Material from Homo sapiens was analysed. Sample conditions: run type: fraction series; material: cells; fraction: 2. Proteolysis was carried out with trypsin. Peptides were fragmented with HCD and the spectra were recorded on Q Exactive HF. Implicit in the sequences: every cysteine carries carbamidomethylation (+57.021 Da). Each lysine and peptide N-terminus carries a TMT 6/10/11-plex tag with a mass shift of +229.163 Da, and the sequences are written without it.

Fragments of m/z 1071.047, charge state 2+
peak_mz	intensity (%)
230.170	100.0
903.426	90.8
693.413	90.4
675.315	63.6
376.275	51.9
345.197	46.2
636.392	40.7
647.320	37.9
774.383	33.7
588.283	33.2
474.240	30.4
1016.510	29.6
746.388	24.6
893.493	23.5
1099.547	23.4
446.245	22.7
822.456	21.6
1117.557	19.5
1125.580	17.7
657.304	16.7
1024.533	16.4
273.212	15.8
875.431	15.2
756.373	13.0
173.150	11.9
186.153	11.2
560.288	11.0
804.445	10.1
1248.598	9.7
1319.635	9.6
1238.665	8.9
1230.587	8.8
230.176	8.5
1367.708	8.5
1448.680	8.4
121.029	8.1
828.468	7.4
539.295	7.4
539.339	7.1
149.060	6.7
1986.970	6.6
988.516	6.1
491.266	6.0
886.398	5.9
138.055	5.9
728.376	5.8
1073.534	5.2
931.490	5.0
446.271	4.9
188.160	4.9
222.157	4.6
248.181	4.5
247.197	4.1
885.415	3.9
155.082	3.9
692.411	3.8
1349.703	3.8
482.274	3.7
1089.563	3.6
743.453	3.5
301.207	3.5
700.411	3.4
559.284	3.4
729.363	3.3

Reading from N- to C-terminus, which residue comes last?
Lysine (K)

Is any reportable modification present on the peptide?
No.

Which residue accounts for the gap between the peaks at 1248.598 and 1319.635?
It works out to 71.037, which fits alanine (A) (residue mass 71.037).

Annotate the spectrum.
155.082	internal-GP
230.170	cleaved tag
345.197	b1
376.275	y1
446.245	a2
474.240	b2
539.339	y2
560.288	a3
588.283	b3
636.392	y3
647.320	a4
657.304	b4-H2O
675.315	b4
693.413	y4
746.388	a5
756.373	b5-H2O
774.383	b5
804.445	y5-H2O
822.456	y5
875.431	a6
885.415	b6-H2O
886.398	b6-NH3
893.493	y6
903.426	b6
988.516	a7
1016.510	b7
1024.533	y7
1089.563	a8
1099.547	b8-H2O
1117.557	b8
1125.580	y8
1230.587	b9-H2O
1238.665	y9
1248.598	b9
1319.635	b10
1349.703	y10-H2O
1367.708	y10
1448.680	b11

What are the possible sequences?
DENSVELTMAEGPYK
Reliability: very high
Also possible: none